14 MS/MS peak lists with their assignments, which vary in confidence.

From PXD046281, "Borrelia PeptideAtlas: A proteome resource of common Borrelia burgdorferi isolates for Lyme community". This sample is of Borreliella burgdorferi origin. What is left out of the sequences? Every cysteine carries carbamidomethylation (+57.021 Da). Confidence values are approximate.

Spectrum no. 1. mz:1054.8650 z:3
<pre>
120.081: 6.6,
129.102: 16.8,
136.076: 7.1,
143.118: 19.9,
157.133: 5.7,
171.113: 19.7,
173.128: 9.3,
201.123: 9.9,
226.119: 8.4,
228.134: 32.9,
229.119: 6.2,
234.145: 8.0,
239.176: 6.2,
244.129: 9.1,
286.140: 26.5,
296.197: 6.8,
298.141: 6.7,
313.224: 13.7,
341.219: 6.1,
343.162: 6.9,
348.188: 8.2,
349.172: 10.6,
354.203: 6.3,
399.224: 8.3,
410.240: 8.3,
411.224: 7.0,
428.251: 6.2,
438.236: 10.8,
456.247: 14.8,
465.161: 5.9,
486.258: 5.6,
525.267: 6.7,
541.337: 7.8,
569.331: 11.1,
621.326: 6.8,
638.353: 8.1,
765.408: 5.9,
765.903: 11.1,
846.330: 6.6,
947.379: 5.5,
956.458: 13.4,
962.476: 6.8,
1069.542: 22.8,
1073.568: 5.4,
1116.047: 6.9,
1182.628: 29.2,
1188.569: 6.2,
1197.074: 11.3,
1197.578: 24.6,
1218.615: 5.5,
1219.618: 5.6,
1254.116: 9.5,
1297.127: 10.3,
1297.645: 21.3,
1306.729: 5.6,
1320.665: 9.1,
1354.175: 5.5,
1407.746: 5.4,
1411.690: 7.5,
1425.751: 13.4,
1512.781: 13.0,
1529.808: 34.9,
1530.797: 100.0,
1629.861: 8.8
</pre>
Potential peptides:
* GLGLDLSIYDDAGN(deam)QVPLTEKEEELIN(deam)KS | 70%
* GLGLDLSIYDDAGNQVPLTEKEEELIN(deam)KS via the M+1 peak | 10%
* GLGLDLSIYDDAGNQ(deam)VPLTEKEEELIN(deam)KS | 5%
What each peak is, taking the likeliest candidate:
ion	m/z
y2+	234.145
y3+	349.172
y8+	962.476
y10+	1219.618
y11+	1320.665
y13+	1530.797
y13++	765.903
y14+	1629.861
y20++	1116.047
y21++	1197.578
y22++	1254.116
y23++	1297.645
y24++	1354.175
y25++	1411.690
b2+	171.113
b3+	228.134
b4+	341.219
b5+	456.247
b6+	569.331
b26++	1407.746
y9-NH3+	1073.568
y13-H2O+	1512.781
y21-H2O++	1188.569
b5-H2O+	438.236
b7-H2O+	638.353
a2+	143.118
a4+	313.224
a5+	428.251
a6+	541.337
int(LS-CO)	173.128
int(LS)	201.123
int(LD)	229.119
int(N(deam)K)	244.129
int(GLD)	286.140
int(N(deam)QV)	343.162
int(LGLD)	399.224
int(YDDA)	465.161
Imm-Y	136.076

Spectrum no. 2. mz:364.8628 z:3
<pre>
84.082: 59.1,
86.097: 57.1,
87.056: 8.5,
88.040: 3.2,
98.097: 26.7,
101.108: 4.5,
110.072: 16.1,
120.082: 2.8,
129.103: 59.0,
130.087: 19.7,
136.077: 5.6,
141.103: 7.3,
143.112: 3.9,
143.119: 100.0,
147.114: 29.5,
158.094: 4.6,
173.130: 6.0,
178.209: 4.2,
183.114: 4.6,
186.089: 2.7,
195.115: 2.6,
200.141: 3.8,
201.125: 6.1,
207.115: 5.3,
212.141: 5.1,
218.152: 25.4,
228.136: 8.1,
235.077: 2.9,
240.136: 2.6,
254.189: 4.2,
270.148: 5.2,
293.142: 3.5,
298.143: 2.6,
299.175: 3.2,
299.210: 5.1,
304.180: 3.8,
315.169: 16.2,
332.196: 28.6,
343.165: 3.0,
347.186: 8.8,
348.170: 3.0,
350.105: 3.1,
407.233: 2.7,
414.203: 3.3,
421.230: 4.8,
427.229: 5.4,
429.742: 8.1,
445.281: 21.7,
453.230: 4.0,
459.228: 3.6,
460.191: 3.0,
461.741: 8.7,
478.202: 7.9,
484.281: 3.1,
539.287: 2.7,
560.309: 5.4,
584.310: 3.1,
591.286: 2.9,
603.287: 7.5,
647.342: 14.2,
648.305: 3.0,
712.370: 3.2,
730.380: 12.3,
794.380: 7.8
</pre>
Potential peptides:
* (ac)-KM(ox)SKIDNAK | 90%
* (ac)-KM(ox)SKDINAK | 5%
Two adjacent residues could be the other way round.
Calculated mass: 1091.5645 Da
Bond coverage: 5 of 8
What each peak is, taking the likeliest candidate:
ion	m/z
y1+	147.114
y2+	218.152
y3+	332.196
y5+	560.309
y8++	461.741
y1-H2O+	129.103
y1-NH3+	130.087
y2-H2O+	200.141
y2-NH3+	201.125
y3-NH3+	315.169
y8-CH4SO++	429.742
y8-NH3++	453.230
a1+	143.119
int(NA-CO)	158.094
int(NA)	186.089
int(M(ox)S)	235.077
int(IDN)	343.165
int(IDNA)	414.203
Imm-K-NH3	84.082
Imm-L/I	86.097
Imm-N	87.056
Imm-D	88.040
Imm-K	101.108

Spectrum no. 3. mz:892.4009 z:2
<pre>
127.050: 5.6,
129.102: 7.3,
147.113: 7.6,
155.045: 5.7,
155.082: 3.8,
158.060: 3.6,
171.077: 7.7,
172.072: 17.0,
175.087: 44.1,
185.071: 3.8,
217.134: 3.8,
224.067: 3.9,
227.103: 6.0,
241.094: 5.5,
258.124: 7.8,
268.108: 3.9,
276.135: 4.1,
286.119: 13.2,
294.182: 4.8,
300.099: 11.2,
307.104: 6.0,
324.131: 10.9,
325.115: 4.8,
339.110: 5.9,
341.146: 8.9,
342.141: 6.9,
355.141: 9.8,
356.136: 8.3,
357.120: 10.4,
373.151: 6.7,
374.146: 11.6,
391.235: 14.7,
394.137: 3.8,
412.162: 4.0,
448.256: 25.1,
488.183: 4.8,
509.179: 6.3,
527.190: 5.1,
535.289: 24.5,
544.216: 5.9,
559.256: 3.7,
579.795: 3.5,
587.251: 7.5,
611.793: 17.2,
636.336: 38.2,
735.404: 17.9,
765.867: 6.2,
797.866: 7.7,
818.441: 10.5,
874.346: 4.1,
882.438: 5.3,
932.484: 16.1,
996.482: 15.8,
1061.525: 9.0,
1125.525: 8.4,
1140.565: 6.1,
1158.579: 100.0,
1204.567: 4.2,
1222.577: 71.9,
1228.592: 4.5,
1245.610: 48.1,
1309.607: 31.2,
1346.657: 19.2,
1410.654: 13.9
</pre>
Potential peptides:
* GNW(ox)TSPENM(ox)VTSGPFK | 99%
Calculated mass: 1782.7883 Da
Bond coverage: 14 of 15
What each peak is:
ion	m/z
y1+	147.113
y2+	294.182
y3+	391.235
y4+	448.256
y5+	535.289
y6+	636.336
y7+	735.404
y8+	882.438
y9+	996.482
y10+	1125.525
y11+	1222.577
y11++	611.793
y12+	1309.607
y13+	1410.654
b2+	172.072
b3+	374.146
y1-H2O+	129.102
y8-CH4SO+	818.441
y9-CH4SO+	932.484
y10-CH4SO+	1061.525
y11-CH4SO+	1158.579
y11-H2O+	1204.567
y11-CH4SO++	579.795
y12-CH4SO+	1245.610
y13-CH4SO+	1346.657
y14-H2O++	797.866
b2-NH3+	155.045
b3-H2O+	356.136
b3-NH3+	357.120
b5-H2O+	544.216
int(GP)	155.082
int(PE)	227.103
int(PEN)	341.146
int(PENM(ox))	488.183
int(PENM(ox)V)	587.251

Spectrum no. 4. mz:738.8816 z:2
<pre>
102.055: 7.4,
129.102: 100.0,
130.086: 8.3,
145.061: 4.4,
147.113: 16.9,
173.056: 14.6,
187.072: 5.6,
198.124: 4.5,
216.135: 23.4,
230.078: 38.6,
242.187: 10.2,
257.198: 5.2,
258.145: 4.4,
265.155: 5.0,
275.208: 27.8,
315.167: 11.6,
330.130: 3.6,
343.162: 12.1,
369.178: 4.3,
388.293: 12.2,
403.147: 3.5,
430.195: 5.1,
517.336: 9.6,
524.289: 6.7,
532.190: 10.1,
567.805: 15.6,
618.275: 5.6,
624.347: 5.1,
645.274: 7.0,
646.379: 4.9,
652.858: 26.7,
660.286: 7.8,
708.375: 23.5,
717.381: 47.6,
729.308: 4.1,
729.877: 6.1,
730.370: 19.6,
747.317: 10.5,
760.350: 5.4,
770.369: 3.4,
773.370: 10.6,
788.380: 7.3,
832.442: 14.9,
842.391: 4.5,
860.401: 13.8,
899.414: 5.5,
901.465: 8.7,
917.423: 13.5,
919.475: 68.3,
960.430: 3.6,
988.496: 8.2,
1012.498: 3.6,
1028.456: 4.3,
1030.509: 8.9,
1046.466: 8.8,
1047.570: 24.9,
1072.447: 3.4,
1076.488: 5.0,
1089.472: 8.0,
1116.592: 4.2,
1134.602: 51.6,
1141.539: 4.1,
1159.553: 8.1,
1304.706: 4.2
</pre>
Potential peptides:
* (ac)-EGLSKSDAEELKK via the M+1 peak | 99%
Calculated mass: 1474.7515 Da
Bond coverage: 11 of 12
What each peak is:
ion	m/z
y1+	147.113
y2+	275.208
y3+	388.293
y4+	517.336
y5+	646.379
y7+	832.442
y8+	919.475
y9+	1047.570
y9++	524.289
y10+	1134.602
y10++	567.805
y11++	624.347
y12+	1304.706
y12++	652.858
y1-H2O+	129.102
y1-NH3+	130.086
y2-H2O+	257.198
y8-H2O+	901.465
y10-H2O+	1116.592
parent-NH3++	729.877
int(GLS)	258.145
int(AEE)	330.130
int(SDAE)	403.147
Imm-E	102.055
parent-NH3++ iso1	730.370

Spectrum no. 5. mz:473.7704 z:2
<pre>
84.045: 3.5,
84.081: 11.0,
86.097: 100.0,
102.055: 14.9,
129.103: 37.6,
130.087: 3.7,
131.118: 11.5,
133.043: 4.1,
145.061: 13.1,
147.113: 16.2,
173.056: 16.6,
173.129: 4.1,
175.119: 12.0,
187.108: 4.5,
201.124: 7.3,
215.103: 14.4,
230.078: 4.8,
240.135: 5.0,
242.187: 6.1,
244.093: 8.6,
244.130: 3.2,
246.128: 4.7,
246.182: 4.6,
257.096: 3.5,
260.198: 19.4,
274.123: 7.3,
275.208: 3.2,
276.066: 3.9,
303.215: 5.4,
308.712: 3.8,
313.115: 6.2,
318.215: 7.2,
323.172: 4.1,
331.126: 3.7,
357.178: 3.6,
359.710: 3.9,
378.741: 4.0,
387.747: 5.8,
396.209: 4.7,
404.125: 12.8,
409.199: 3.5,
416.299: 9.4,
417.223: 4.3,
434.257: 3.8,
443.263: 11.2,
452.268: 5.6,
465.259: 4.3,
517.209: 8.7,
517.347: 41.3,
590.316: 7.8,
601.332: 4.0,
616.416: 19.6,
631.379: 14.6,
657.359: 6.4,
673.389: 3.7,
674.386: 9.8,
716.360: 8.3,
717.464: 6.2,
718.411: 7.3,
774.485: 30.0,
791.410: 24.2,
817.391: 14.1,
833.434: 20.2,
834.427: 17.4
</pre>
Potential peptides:
* (ac)-EGTVTLKR via the M+1 peak | 90%
Calculated mass: 944.5291 Da
Bond coverage: 7 of 7
Source protein: Outer surface protein A (ospA, Q04968)
What each peak is:
ion	m/z
y1+	175.119
y2+	303.215
y3+	416.299
y4+	517.347
y5+	616.416
y5++	308.712
y6+	717.464
y7+	774.485
y7++	387.747
y7-H2O++	378.741
Imm-E-H2O	84.045
Imm-K-NH3	84.081
Imm-L/I	86.097
Imm-E	102.055

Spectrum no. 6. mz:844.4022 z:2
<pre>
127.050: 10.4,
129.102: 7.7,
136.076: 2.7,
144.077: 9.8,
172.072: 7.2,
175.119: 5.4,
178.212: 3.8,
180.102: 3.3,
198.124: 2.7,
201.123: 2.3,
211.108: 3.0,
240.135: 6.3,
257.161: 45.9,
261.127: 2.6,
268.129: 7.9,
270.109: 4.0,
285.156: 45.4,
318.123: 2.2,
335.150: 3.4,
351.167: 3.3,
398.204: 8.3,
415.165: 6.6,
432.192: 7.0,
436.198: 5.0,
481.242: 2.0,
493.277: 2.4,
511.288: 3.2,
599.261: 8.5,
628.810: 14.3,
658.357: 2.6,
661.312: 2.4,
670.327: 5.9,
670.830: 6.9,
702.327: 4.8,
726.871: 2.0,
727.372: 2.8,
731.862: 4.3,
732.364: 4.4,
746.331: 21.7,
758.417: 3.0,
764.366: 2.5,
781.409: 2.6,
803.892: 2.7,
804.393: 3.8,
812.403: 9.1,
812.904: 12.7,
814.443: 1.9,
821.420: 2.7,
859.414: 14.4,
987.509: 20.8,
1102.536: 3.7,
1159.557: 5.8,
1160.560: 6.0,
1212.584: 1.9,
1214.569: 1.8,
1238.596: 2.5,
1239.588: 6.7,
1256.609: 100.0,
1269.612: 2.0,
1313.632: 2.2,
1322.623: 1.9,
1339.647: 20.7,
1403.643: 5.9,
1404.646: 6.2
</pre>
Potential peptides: unidentified

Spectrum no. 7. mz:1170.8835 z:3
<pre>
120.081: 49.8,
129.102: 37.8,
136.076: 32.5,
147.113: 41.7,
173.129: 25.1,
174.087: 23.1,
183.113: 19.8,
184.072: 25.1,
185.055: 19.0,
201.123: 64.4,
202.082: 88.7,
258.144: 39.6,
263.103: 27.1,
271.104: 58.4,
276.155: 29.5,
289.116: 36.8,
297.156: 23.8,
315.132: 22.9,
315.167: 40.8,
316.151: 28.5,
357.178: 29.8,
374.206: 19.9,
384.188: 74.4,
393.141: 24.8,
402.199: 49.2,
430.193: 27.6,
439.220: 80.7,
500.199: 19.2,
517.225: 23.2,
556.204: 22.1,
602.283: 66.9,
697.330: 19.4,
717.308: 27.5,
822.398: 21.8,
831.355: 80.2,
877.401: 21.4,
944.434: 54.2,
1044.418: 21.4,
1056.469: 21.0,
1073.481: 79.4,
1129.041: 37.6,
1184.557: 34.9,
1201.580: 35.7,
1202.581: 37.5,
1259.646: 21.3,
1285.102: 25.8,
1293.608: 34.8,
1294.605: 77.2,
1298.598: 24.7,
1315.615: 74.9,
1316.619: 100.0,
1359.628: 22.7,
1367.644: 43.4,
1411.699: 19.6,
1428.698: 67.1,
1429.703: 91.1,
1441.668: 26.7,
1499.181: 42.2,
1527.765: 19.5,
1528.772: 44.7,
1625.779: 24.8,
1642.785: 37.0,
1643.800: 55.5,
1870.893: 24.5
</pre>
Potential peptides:
* LSNSLDFFSNEANSNNLDVINKEINDYYEK via the M+1 peak | 50%
* LSNSLDFFSNEANSNN(deam)LDVINKEINDYYEK | 10%
* LSNSLDFFSNEANSNNLDVIN(deam)KEINDYYEK | 10%
* LSNSLDFFSNEANSN(deam)NLDVINKEINDYYEK | 10%
What each peak is, taking the likeliest candidate:
ion	m/z
y1+	147.113
y2+	276.155
y3+	439.220
y4+	602.283
y5+	717.308
y6+	831.355
y7+	944.434
y8+	1073.481
y9+	1201.580
y10+	1315.615
y11+	1428.698
y12+	1527.765
y13+	1642.785
y22++	1293.608
b2+	201.123
b3+	315.167
b4+	402.199
y1-H2O+	129.102
y2-H2O+	258.144
y9-NH3+	1184.557
y10-NH3+	1298.598
y13-NH3+	1625.779
y22-NH3++	1285.102
b2-H2O+	183.113
b3-H2O+	297.156
b4-H2O+	384.188
a2+	173.129
a4+	374.206
int(SN-CO)	174.087
int(SN-H2O)	184.072
int(SN)	202.082
int(DF)	263.103
int(SNS-H2O)	271.104
int(SNS)	289.116
int(NEA)	315.132
int(SLD)	316.151
int(EIN)	357.178
int(NDY)	393.141
int(NSLD)	430.193
int(NDYY)	556.204
Imm-F	120.081
Imm-Y	136.076
y9+ iso1	1202.581
y10+ iso1	1316.619
y11+ iso1	1429.703
y12+ iso1	1528.772
y13+ iso1	1643.800

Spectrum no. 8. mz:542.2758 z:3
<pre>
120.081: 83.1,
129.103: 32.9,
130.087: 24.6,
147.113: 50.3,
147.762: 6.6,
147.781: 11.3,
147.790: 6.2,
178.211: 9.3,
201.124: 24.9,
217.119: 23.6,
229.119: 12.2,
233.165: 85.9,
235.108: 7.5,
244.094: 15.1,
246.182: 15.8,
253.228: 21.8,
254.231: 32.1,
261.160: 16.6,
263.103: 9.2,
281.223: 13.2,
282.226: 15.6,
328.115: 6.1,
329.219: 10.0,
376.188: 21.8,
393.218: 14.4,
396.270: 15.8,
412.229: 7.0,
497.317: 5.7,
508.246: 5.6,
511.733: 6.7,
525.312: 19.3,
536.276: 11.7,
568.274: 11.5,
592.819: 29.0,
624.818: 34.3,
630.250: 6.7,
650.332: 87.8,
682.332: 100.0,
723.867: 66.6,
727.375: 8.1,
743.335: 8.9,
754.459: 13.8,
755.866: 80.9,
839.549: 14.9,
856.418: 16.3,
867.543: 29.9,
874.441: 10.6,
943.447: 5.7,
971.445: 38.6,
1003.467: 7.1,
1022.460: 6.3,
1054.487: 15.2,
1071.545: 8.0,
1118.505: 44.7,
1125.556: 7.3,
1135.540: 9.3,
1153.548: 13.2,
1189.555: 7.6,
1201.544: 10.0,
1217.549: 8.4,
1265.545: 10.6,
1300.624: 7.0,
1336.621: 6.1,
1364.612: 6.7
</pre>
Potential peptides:
* IFDILNRDEDM(ox)VK via the M+1 peak | 99%
Calculated mass: 1622.7974 Da
Bond coverage: 9 of 12
What each peak is:
ion	m/z
y1+	147.113
y2+	246.182
y3+	393.218
y4+	508.246
y8+	1022.460
y8++	511.733
y9+	1135.540
y9++	568.274
y10++	624.818
y11++	682.332
y12++	755.866
b2+	261.160
b3+	376.188
y1-H2O+	129.103
y1-NH3+	130.087
y3-CH4SO+	329.219
y9-CH4SO+	1071.545
y9-CH4SO++	536.276
y10-CH4SO++	592.819
y11-CH4SO++	650.332
y12-CH4SO++	723.867
a2+	233.165
int(DI-CO)	201.124
int(DI)	229.119
int(FD-CO)	235.108
int(FD)	263.103
int(ILNR)	497.317
Imm-F	120.081

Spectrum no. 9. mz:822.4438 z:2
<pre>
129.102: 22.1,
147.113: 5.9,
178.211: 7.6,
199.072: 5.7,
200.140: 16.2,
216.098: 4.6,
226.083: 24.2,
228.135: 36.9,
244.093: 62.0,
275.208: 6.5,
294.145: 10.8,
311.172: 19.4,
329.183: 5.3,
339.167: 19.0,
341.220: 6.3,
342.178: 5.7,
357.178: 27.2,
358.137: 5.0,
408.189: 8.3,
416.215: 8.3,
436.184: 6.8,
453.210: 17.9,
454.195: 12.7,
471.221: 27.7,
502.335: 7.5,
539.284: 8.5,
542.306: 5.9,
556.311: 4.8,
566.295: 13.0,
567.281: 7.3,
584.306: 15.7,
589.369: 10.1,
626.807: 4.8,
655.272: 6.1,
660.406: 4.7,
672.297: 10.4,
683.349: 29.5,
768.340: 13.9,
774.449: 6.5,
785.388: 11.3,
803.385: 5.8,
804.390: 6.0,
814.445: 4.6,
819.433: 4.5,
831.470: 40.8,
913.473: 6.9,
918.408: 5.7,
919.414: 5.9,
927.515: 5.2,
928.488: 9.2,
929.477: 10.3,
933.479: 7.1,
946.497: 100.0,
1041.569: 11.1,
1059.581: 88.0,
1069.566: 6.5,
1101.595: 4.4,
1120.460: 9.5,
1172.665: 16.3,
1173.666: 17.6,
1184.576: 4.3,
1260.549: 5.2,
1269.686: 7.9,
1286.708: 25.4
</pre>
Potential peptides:
* ENINILN(deam)GNASNLKK via the M+1 peak | 99%
Calculated mass: 1641.8686 Da
Bond coverage: 12 of 14
What each peak is:
ion	m/z
y1+	147.113
y2+	275.208
y4+	502.335
y5+	589.369
y6+	660.406
y7+	774.449
y8+	831.470
y9+	946.497
y10+	1059.581
y11+	1172.665
y12+	1286.708
b2+	244.093
b3+	357.178
b4+	471.221
b5+	584.306
y1-H2O+	129.102
y8-NH3+	814.445
y9-H2O+	928.488
y9-NH3+	929.477
y10-H2O+	1041.569
y12-NH3+	1269.686
b2-H2O+	226.083
b3-H2O+	339.167
b4-H2O+	453.210
b4-NH3+	454.195
b5-H2O+	566.295
b5-NH3+	567.281
a2+	216.098
a3+	329.183
a5+	556.311
int(NI-CO)	200.140
int(NI)	228.135
int(INI)	341.220
int(NIN)	342.178
int(N(deam)GNA)	358.137
y11+ iso1	1173.666

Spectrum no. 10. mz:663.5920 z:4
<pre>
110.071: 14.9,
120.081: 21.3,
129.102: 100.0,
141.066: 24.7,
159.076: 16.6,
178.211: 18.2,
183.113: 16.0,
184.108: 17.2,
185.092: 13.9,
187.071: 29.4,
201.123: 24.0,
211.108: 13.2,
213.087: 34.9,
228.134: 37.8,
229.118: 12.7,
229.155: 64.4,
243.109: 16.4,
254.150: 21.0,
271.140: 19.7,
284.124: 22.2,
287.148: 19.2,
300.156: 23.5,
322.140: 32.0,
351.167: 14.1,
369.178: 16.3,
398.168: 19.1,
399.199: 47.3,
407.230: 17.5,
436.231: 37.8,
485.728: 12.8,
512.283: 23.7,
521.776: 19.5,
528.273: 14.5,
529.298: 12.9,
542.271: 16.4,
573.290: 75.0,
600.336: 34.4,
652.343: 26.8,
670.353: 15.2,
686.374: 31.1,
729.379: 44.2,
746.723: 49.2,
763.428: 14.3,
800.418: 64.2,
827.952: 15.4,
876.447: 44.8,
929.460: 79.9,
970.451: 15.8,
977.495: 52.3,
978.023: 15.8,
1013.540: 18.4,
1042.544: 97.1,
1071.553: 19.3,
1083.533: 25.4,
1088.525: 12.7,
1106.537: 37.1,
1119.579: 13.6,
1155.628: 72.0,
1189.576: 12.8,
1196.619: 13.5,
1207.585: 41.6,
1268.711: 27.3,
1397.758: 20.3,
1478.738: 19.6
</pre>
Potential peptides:
* ADLNPN(deam)ANSVEKEIILENLHFNR | 60%
* ADLN(deam)PNANSVEKEIILENLHFNR | 30%
The peaks do not settle the modification site.
What each peak is, taking the likeliest candidate:
ion	m/z
y3+	436.231
y4+	573.290
y4++	287.148
y5+	686.374
y6+	800.418
y7+	929.460
y8+	1042.544
y8++	521.776
y9+	1155.628
y10+	1268.711
y11+	1397.758
y12++	763.428
y13++	827.952
y16++	978.023
y17++	1013.540
y19++	1119.579
y19+++	746.723
b2+	187.071
b3+	300.156
a2+	159.076
int(PN(deam)-CO)	185.092
int(DL-CO)	201.123
int(PN(deam))	213.087
int(LN)	228.134
int(DL)	229.118
int(PN(deam)A)	284.124
int(NPN(deam)A)	398.168
Imm-H	110.071
Imm-F	120.081

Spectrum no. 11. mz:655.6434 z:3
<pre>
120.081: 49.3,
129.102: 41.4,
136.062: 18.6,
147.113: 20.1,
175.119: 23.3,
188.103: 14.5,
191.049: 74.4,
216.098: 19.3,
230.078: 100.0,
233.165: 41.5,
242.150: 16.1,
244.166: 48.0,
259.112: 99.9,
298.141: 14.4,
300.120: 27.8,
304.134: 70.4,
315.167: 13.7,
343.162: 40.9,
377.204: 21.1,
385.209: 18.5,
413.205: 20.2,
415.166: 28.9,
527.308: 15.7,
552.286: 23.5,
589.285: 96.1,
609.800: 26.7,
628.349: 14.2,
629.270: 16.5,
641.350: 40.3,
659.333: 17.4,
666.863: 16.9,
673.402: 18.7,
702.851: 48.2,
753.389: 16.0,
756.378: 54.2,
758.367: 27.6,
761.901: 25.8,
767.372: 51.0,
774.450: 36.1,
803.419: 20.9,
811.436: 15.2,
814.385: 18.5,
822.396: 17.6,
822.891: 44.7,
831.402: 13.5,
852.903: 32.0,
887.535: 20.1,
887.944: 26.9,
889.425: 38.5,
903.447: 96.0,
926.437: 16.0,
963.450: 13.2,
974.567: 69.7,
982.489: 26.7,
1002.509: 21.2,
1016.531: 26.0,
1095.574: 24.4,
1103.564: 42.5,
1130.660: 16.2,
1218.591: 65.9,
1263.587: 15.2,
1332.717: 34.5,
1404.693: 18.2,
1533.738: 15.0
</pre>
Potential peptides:
* (ac)-M(ox)LQESVDSLFDNSHKR via the M+1 peak | 99%
Calculated mass: 1962.9105 Da
Bond coverage: 13 of 15
What each peak is:
ion	m/z
y1+	175.119
y4+	527.308
y5+	641.350
y6+	756.378
y7+	903.447
y8+	1016.531
y9+	1103.564
y9++	552.286
y10+	1218.591
y10++	609.800
y11++	659.333
y12+	1404.693
y12++	702.851
y13+	1533.738
y13++	767.372
y14++	831.402
y15++	887.944
y13-H2O++	758.367
y14-H2O++	822.396
y14-NH3++	822.891
Imm-F	120.081

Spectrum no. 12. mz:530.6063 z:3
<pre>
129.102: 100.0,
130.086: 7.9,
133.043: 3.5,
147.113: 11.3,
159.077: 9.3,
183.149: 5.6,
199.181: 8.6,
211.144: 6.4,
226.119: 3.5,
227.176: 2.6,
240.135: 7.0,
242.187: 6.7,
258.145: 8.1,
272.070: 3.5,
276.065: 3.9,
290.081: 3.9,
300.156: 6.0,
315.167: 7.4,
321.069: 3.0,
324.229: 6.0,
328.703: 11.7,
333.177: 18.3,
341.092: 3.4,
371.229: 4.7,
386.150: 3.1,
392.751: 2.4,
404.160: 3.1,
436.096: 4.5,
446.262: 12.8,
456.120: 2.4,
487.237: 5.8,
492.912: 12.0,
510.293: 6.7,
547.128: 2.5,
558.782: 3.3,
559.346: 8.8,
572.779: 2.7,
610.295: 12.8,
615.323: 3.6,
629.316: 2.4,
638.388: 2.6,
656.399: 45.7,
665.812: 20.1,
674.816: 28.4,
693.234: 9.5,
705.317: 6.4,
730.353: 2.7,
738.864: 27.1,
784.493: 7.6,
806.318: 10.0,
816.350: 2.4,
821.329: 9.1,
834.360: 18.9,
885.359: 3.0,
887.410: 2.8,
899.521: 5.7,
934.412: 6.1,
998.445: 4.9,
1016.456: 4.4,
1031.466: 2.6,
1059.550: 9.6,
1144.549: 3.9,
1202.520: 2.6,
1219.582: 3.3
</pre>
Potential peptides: unidentified

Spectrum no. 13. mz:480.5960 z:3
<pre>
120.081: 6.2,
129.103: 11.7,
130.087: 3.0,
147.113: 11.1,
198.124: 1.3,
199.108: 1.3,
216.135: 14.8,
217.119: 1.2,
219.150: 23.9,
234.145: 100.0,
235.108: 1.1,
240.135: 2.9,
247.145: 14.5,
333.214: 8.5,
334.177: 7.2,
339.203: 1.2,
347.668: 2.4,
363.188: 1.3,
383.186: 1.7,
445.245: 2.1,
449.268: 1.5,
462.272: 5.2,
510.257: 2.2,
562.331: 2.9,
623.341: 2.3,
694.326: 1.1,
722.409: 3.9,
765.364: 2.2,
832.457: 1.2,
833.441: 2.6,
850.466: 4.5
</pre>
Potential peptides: no confident match

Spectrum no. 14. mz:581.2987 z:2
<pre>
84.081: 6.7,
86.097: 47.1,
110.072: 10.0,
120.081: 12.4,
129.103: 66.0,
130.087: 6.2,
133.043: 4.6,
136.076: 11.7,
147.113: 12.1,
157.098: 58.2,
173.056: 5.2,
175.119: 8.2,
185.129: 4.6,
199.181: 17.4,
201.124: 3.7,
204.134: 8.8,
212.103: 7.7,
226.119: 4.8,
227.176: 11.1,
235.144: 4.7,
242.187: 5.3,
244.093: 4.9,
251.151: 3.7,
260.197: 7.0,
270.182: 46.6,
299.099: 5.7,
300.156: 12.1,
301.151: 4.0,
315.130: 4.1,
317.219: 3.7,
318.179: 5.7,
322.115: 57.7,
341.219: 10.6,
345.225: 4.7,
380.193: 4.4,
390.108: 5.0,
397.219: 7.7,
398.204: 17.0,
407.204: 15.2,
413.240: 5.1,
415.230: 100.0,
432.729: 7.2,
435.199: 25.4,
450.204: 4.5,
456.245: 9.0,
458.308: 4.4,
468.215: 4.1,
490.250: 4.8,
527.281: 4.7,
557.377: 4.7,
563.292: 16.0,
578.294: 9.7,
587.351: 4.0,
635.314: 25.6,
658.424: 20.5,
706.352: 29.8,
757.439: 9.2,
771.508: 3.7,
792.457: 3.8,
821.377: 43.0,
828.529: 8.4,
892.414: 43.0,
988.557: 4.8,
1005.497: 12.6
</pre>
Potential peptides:
* (ac)-LLADAGYPNGK via the M+1 peak | 90%
Calculated mass: 1159.5873 Da
Bond coverage: 10 of 10
What each peak is:
ion	m/z
y1+	147.113
y2+	204.134
y3+	318.179
y4+	415.230
y5+	578.294
y6+	635.314
y7+	706.352
y8+	821.377
y9+	892.414
y10+	1005.497
y1-H2O+	129.103
y1-NH3+	130.087
y3-NH3+	301.151
y4-H2O+	397.219
y4-NH3+	398.204
int(DAG)	244.093
int(LAD)	300.156
int(ADAG)	315.130
Imm-K-NH3	84.081
Imm-L/I	86.097
Imm-Y	136.076